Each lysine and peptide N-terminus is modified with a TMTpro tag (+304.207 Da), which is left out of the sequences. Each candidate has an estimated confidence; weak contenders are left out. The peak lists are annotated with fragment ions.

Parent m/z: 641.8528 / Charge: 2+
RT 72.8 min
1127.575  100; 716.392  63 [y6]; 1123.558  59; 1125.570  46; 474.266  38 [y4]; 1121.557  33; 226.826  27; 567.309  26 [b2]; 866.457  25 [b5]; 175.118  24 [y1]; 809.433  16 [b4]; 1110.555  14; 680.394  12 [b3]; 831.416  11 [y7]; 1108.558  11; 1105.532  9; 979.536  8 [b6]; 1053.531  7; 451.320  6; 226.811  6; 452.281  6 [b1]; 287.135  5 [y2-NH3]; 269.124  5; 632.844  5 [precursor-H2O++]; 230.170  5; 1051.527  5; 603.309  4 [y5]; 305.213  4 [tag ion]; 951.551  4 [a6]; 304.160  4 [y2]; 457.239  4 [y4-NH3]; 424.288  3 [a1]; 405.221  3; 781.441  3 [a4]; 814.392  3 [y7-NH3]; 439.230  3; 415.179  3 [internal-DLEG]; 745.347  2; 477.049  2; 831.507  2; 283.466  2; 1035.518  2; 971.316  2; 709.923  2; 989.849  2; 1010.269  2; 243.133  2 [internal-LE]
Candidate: FDLEGLER (high)
Modified residues: only the fixed ones; Formula: C51[13C]7H92N12[15N]2O18; Error: +1.6 ppm; Neutral mass: 1281.691 Da; Termini: one end was not made by the enzyme

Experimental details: Peptides were generated by digestion with trypsin. The mass spectrometer used for acquisition was Orbitrap Fusion Lumos.